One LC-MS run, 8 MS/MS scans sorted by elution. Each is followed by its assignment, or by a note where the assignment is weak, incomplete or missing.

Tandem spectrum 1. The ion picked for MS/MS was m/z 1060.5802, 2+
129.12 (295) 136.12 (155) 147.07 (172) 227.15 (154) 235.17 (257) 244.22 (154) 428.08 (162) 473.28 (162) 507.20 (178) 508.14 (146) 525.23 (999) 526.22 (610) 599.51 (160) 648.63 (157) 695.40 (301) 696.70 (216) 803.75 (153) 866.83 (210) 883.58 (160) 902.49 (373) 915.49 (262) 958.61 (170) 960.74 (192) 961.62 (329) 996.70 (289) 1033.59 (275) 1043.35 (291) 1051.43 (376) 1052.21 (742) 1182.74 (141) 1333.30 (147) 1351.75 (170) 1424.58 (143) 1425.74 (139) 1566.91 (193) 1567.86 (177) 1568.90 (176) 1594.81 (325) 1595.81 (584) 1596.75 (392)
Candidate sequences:
- NSDRTPLVSVLLEGLPHSGK via the M+1 peak (near certain)
Mods: none
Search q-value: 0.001
Assignments:
129.12 (295)(y1-H2O) 136.12 (155)(unassigned) 147.07 (172)(y1) 227.15 (154)(unassigned) 235.17 (257)(unassigned) 244.22 (154)(unassigned) 428.08 (162)(y4) 473.28 (162)(b4) 507.20 (178)(y5-H2O) 508.14 (146)(unassigned) 525.23 (999)(y5) 526.22 (610)(unassigned) 599.51 (160)(unassigned) 648.63 (157)(b12(2+)) 695.40 (301)(y7) 696.70 (216)(unassigned) 803.75 (153)(unassigned) 866.83 (210)(unassigned) 883.58 (160)(b8) 902.49 (373)(y17(2+)) 915.49 (262)(unassigned) 958.61 (170)(b18(2+)) 960.74 (192)(unassigned) 961.62 (329)(unassigned) 996.70 (289)(unassigned) 1033.59 (275)(y10-NH3) 1043.35 (291)(unassigned) 1051.43 (376)(prec-H2O(2+)) 1052.21 (742)(unassigned) 1182.74 (141)(b11) 1333.30 (147)(unassigned) 1351.75 (170)(unassigned) 1424.58 (143)(b13) 1425.74 (139)(b13+i) 1566.91 (193)(a15) 1567.86 (177)(unassigned) 1568.90 (176)(unassigned) 1594.81 (325)(b15) 1595.81 (584)(unassigned) 1596.75 (392)(unassigned)

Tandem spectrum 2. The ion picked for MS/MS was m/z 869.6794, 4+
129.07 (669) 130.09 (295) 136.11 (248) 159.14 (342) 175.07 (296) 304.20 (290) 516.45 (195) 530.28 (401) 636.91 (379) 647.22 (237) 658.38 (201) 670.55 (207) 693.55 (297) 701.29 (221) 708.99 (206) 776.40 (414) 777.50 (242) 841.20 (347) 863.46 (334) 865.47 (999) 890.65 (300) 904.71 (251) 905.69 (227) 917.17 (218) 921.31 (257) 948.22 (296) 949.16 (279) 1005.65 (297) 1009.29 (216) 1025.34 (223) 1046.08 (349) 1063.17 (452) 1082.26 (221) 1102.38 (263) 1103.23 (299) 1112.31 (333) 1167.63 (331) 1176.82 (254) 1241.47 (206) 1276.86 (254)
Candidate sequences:
- KAEASFWTAEEVDLSKDLQ(deam)HWETLKPEER via the M+2 peak (very likely)
Mods: deamidation on Q19
Assignments:
129.07 (669)(unassigned) 130.09 (295)(unassigned) 136.11 (248)(unassigned) 159.14 (342)(immonium W) 175.07 (296)(y1) 304.20 (290)(y2) 516.45 (195)(unassigned) 530.28 (401)(y4) 636.91 (379)(b17(3+)) 647.22 (237)(unassigned) 658.38 (201)(y5) 670.55 (207)(unassigned) 693.55 (297)(unassigned) 701.29 (221)(unassigned) 708.99 (206)(unassigned) 776.40 (414)(unassigned) 777.50 (242)(unassigned) 841.20 (347)(unassigned) 863.46 (334)(unassigned) 865.47 (999)(unassigned) 890.65 (300)(unassigned) 904.71 (251)(unassigned) 905.69 (227)(unassigned) 917.17 (218)(unassigned) 921.31 (257)(b8) 948.22 (296)(unassigned) 949.16 (279)(unassigned) 1005.65 (297)(y16(2+)) 1009.29 (216)(unassigned) 1025.34 (223)(unassigned) 1046.08 (349)(unassigned) 1063.17 (452)(y17(2+)) 1082.26 (221)(unassigned) 1102.38 (263)(unassigned) 1103.23 (299)(unassigned) 1112.31 (333)(y18(2+)) 1167.63 (331)(unassigned) 1176.82 (254)(unassigned) 1241.47 (206)(y20(2+)) 1276.86 (254)(unassigned)

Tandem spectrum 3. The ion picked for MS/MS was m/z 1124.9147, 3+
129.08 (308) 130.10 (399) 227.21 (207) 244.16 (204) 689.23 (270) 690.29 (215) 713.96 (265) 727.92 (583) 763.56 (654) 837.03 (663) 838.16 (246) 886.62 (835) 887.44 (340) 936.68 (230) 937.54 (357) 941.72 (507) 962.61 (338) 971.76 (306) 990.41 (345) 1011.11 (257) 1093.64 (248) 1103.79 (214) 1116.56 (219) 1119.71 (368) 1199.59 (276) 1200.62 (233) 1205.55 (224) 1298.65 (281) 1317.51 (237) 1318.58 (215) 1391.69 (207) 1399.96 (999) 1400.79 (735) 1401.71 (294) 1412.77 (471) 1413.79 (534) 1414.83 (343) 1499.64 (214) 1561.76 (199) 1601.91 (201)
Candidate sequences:
- NFTGRNDANPETHAFVTSPEIVTALSIAGTLK via the M+1 peak (very likely)
Mods: none
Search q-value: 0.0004
Assignments:
129.08 (308)(y1-H2O) 130.10 (399)(unassigned) 227.21 (207)(unassigned) 244.16 (204)(b2-H2O) 689.23 (270)(y7) 690.29 (215)(unassigned) 713.96 (265)(unassigned) 727.92 (583)(b13(2+)) 763.56 (654)(b14(2+)) 837.03 (663)(b15(2+)) 838.16 (246)(unassigned) 886.62 (835)(b16(2+)) 887.44 (340)(unassigned) 936.68 (230)(b17(2+)) 937.54 (357)(unassigned) 941.72 (507)(unassigned) 962.61 (338)(unassigned) 971.76 (306)(unassigned) 990.41 (345)(b9) 1011.11 (257)(unassigned) 1093.64 (248)(b20(2+)) 1103.79 (214)(unassigned) 1116.56 (219)(unassigned) 1119.71 (368)(unassigned) 1199.59 (276)(b22(2+)) 1200.62 (233)(unassigned) 1205.55 (224)(unassigned) 1298.65 (281)(y13-NH3) 1317.51 (237)(b12) 1318.58 (215)(b12+i) 1391.69 (207)(unassigned) 1399.96 (999)(unassigned) 1400.79 (735)(unassigned) 1401.71 (294)(unassigned) 1412.77 (471)(y14) 1413.79 (534)(unassigned) 1414.83 (343)(unassigned) 1499.64 (214)(y15) 1561.76 (199)(unassigned) 1601.91 (201)(unassigned)

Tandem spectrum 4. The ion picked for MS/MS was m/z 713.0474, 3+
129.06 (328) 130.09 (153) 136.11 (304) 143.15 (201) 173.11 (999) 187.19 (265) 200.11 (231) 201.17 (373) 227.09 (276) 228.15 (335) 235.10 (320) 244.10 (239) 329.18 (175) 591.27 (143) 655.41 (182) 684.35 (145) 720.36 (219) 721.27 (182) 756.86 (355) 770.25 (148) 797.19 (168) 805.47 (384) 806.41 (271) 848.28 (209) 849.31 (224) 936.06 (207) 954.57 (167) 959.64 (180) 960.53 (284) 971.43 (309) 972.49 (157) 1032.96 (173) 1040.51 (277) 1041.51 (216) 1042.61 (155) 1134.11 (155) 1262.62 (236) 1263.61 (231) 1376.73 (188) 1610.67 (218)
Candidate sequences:
- TVQVVPHITEAIQEWVMR via the M+1 peak (near certain)
Mods: none
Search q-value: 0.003
Assignments:
129.06 (328)(unassigned) 130.09 (153)(unassigned) 136.11 (304)(unassigned) 143.15 (201)(unassigned) 173.11 (999)(a2) 187.19 (265)(unassigned) 200.11 (231)(unassigned) 201.17 (373)(b2) 227.09 (276)(unassigned) 228.15 (335)(unassigned) 235.10 (320)(unassigned) 244.10 (239)(unassigned) 329.18 (175)(b3) 591.27 (143)(y4) 655.41 (182)(unassigned) 684.35 (145)(unassigned) 720.36 (219)(y5) 721.27 (182)(unassigned) 756.86 (355)(y12(2+)) 770.25 (148)(unassigned) 797.19 (168)(unassigned) 805.47 (384)(y13(2+)) 806.41 (271)(unassigned) 848.28 (209)(y6) 849.31 (224)(unassigned) 936.06 (207)(unassigned) 954.57 (167)(unassigned) 959.64 (180)(y16-H2O(2+)) 960.53 (284)(unassigned) 971.43 (309)(unassigned) 972.49 (157)(unassigned) 1032.96 (173)(unassigned) 1040.51 (277)(unassigned) 1041.51 (216)(unassigned) 1042.61 (155)(unassigned) 1134.11 (155)(unassigned) 1262.62 (236)(y10) 1263.61 (231)(y10+i) 1376.73 (188)(unassigned) 1610.67 (218)(unassigned)

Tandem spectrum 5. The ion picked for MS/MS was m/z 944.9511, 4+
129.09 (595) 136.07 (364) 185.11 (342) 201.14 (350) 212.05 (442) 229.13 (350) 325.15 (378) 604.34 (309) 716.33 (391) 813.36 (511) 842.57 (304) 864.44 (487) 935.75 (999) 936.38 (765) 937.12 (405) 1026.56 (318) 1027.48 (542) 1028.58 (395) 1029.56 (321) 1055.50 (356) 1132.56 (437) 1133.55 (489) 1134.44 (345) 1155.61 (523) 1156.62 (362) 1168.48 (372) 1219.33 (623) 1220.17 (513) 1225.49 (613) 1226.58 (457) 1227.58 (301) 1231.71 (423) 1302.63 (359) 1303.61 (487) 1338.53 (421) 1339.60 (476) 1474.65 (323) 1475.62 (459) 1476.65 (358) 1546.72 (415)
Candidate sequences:
- VEMEDAHTAAIGLPN(deam)GLDAWSFFAVYDGHAGSQVAK via the M+1 peak (likely)
- VEMEDAHTAAIGLPNGLDAWSFFAVYDGHAGSQVAK via the M+2 peak (long shot)
A deamidated peptide is hard to tell from a heavier isotope of the unmodified one.
Assignments for the leading candidate:
129.09 (595)(y1-H2O) 136.07 (364)(immonium Y) 185.11 (342)(unassigned) 201.14 (350)(a2) 212.05 (442)(unassigned) 229.13 (350)(b2) 325.15 (378)(unassigned) 604.34 (309)(b5) 716.33 (391)(unassigned) 813.36 (511)(y23(3+)) 842.57 (304)(y16(2+)) 864.44 (487)(unassigned) 935.75 (999)(unassigned) 936.38 (765)(unassigned) 937.12 (405)(unassigned) 1026.56 (318)(unassigned) 1027.48 (542)(unassigned) 1028.58 (395)(unassigned) 1029.56 (321)(unassigned) 1055.50 (356)(b10) 1132.56 (437)(y11) 1133.55 (489)(unassigned) 1134.44 (345)(unassigned) 1155.61 (523)(unassigned) 1156.62 (362)(unassigned) 1168.48 (372)(b11) 1219.33 (623)(y23(2+)) 1220.17 (513)(unassigned) 1225.49 (613)(b12) 1226.58 (457)(b12+i) 1227.58 (301)(unassigned) 1231.71 (423)(y12) 1302.63 (359)(y13) 1303.61 (487)(unassigned) 1338.53 (421)(b13) 1339.60 (476)(unassigned) 1474.65 (323)(unassigned) 1475.62 (459)(unassigned) 1476.65 (358)(unassigned) 1546.72 (415)(unassigned)

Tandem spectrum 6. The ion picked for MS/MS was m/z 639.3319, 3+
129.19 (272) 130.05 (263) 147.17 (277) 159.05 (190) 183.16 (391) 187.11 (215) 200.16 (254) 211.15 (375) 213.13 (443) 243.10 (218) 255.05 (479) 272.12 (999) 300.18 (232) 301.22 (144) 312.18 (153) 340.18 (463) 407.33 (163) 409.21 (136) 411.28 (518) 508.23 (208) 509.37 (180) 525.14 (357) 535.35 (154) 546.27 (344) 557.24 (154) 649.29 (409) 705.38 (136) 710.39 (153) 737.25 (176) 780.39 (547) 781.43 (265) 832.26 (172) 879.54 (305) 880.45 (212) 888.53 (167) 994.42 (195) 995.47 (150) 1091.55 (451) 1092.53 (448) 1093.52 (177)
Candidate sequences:
- WLPLEANPDVMNQFLK via the M+1 peak (near certain)
Mods: none
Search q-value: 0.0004
Assignments:
129.19 (272)(y1-H2O) 130.05 (263)(unassigned) 147.17 (277)(y1) 159.05 (190)(immonium W) 183.16 (391)(unassigned) 187.11 (215)(unassigned) 200.16 (254)(unassigned) 211.15 (375)(unassigned) 213.13 (443)(unassigned) 243.10 (218)(y2-NH3) 255.05 (479)(unassigned) 272.12 (999)(a2) 300.18 (232)(b2) 301.22 (144)(unassigned) 312.18 (153)(unassigned) 340.18 (463)(unassigned) 407.33 (163)(y3) 409.21 (136)(unassigned) 411.28 (518)(unassigned) 508.23 (208)(unassigned) 509.37 (180)(unassigned) 525.14 (357)(unassigned) 535.35 (154)(y4) 546.27 (344)(y9(2+)) 557.24 (154)(unassigned) 649.29 (409)(y5) 705.38 (136)(unassigned) 710.39 (153)(b6) 737.25 (176)(unassigned) 780.39 (547)(y6) 781.43 (265)(y6+i) 832.26 (172)(unassigned) 879.54 (305)(y7) 880.45 (212)(y7+i) 888.53 (167)(unassigned) 994.42 (195)(y8) 995.47 (150)(y8+i) 1091.55 (451)(y9) 1092.53 (448)(unassigned) 1093.52 (177)(unassigned)

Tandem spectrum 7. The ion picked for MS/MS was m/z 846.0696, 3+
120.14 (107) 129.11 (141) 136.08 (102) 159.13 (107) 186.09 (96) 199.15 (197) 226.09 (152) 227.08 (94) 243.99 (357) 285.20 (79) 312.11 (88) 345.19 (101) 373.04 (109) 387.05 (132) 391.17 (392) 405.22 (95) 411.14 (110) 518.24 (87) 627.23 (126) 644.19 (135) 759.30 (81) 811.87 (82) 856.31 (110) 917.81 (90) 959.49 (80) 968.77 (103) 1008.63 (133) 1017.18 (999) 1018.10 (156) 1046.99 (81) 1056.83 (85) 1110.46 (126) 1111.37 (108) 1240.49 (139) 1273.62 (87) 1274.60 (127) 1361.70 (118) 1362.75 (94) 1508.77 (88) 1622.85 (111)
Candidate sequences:
- NAVQDVNDVLDLEWDQYLEEK via the M+1 peak (very likely)
Mods: none
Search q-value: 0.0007
Assignments:
120.14 (107)(unassigned) 129.11 (141)(y1-H2O) 136.08 (102)(immonium Y) 159.13 (107)(immonium W) 186.09 (96)(b2) 199.15 (197)(unassigned) 226.09 (152)(unassigned) 227.08 (94)(unassigned) 243.99 (357)(unassigned) 285.20 (79)(b3) 312.11 (88)(unassigned) 345.19 (101)(unassigned) 373.04 (109)(unassigned) 387.05 (132)(y3-H2O) 391.17 (392)(unassigned) 405.22 (95)(y3) 411.14 (110)(unassigned) 518.24 (87)(y4) 627.23 (126)(b6) 644.19 (135)(unassigned) 759.30 (81)(unassigned) 811.87 (82)(unassigned) 856.31 (110)(b8) 917.81 (90)(unassigned) 959.49 (80)(unassigned) 968.77 (103)(unassigned) 1008.63 (133)(unassigned) 1017.18 (999)(unassigned) 1018.10 (156)(unassigned) 1046.99 (81)(unassigned) 1056.83 (85)(unassigned) 1110.46 (126)(y8) 1111.37 (108)(y8+i) 1240.49 (139)(unassigned) 1273.62 (87)(unassigned) 1274.60 (127)(unassigned) 1361.70 (118)(unassigned) 1362.75 (94)(unassigned) 1508.77 (88)(unassigned) 1622.85 (111)(unassigned)

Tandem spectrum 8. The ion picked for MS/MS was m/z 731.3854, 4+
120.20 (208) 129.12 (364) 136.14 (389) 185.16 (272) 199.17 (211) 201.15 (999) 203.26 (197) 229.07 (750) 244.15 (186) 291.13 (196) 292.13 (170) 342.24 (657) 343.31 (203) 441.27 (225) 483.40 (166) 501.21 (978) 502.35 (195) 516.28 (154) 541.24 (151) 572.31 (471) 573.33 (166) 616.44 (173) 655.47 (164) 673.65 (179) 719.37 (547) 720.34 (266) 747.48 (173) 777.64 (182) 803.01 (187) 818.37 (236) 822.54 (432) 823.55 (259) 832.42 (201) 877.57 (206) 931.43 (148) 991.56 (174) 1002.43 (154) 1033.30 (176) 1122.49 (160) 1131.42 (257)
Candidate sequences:
- DILVMASQYQQPAEKDLSAIFAPLSGK via the M+2 peak (very likely)
Mods: none
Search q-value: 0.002
Assignments:
120.20 (208)(immonium F) 129.12 (364)(y1-H2O) 136.14 (389)(immonium Y) 185.16 (272)(unassigned) 199.17 (211)(unassigned) 201.15 (999)(a2) 203.26 (197)(unassigned) 229.07 (750)(b2) 244.15 (186)(unassigned) 291.13 (196)(y3) 292.13 (170)(unassigned) 342.24 (657)(b3) 343.31 (203)(unassigned) 441.27 (225)(b4) 483.40 (166)(unassigned) 501.21 (978)(y5) 502.35 (195)(y5+i) 516.28 (154)(y15(3+)) 541.24 (151)(unassigned) 572.31 (471)(y6 or b5) 573.33 (166)(unassigned) 616.44 (173)(unassigned) 655.47 (164)(unassigned) 673.65 (179)(unassigned) 719.37 (547)(y7) 720.34 (266)(y7+i) 747.48 (173)(unassigned) 777.64 (182)(unassigned) 803.01 (187)(unassigned) 818.37 (236)(unassigned) 822.54 (432)(y16(2+)) 823.55 (259)(unassigned) 832.42 (201)(y8) 877.57 (206)(y17-H2O(2+)) 931.43 (148)(unassigned) 991.56 (174)(unassigned) 1002.43 (154)(unassigned) 1033.30 (176)(unassigned) 1122.49 (160)(unassigned) 1131.42 (257)(unassigned)

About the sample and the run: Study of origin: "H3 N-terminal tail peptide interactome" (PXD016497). Sample: Xenopus laevis. The sample: material: egg extract; extract: biotinylated H3.3 N-terminal tail peptide pull-down, streptavidin beads. Cleaved with trypsin. Acquisition details: instrument Orbitrap Fusion, fragmentation HCD. The fragment scans are low resolution (about ±0.5 m/z).